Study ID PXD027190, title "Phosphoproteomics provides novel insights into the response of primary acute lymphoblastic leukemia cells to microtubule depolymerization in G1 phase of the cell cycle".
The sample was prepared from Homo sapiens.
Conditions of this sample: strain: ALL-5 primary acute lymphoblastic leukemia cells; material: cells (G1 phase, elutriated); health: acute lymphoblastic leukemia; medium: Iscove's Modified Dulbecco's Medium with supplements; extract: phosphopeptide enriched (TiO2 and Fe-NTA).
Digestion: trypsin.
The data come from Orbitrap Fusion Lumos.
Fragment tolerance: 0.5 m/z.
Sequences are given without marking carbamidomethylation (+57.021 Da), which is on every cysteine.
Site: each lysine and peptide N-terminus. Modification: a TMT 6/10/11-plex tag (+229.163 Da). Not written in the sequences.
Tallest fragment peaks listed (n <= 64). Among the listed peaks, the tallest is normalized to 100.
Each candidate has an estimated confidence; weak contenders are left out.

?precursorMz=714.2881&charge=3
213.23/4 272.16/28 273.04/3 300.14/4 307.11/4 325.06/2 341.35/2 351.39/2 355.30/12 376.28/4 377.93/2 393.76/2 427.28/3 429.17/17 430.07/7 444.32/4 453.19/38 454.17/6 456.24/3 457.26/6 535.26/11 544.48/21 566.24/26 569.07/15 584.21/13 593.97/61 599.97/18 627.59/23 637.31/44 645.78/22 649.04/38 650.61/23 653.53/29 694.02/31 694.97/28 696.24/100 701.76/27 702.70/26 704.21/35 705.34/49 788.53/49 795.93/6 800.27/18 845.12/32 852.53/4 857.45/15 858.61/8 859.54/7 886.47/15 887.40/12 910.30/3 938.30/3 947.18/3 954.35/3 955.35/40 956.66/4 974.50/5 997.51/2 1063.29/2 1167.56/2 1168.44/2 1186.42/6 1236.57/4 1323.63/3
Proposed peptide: GCES[+79.9663]PDPDSSYALT[+79.9663]PR (firm)
PTMs: phosphorylation on S4 and phosphorylation on T14
Molecular formula: C80[13C]4H132N21[15N]O37P2S
Theoretical neutral mass: 2139.8424 Da
Matched intensity: 51%
From protein: Isoform 5 of Myocyte-specific enhancer factor 2C (MEF2C, Q06413-5)
Position in protein: 115-130
Precursor neutral mass: 2139.842 Da
Stretches of unproven order: G1-D6, P7-D8, P15-R16
Explained peaks:
213.23/4[none] 272.16/28[y2] 273.04/3[none] 300.14/4[none] 307.11/4[none] 325.06/2[none] 341.35/2[none] 351.39/2[none] 355.30/12[y3-98] 376.28/4[none] 377.93/2[none] 393.76/2[none] 427.28/3[none] 429.17/17[b2-18] 430.07/7[none] 444.32/4[y7^2] 453.19/38[y3] 454.17/6[y3 iso1] 456.24/3[none] 457.26/6[none] 535.26/11[b8-98^2] 544.48/21[none] 566.24/26[y4] 569.07/15[none] 584.21/13[b8^2] 593.97/61[y10^2] 599.97/18[none] 627.59/23[b9^2] 637.31/44[y5] 645.78/22[none] 649.04/38[none] 650.61/23[none] 653.53/29[none] 694.02/31[none] 694.97/28[none] 696.24/100[none] 701.76/27[none] 702.70/26[none] 704.21/35[b11-98^2] 705.34/49[none] 788.53/49[b12^2] 795.93/6[b13-98^2] 800.27/18[y6] 845.12/32[b13^2] 852.53/4[none] 857.45/15[b6-98] 858.61/8[b6-98 iso1] 859.54/7[none] 886.47/15[b14-98^2] 887.40/12[y7] 910.30/3[none] 938.30/3[none] 947.18/3[none] 954.35/3[b7-98] 955.35/40[b6] 956.66/4[none] 974.50/5[y8] 997.51/2[none] 1063.29/2[none] 1167.56/2[b8] 1168.44/2[b8 iso1] 1186.42/6[y10] 1236.57/4[none] 1323.63/3[none]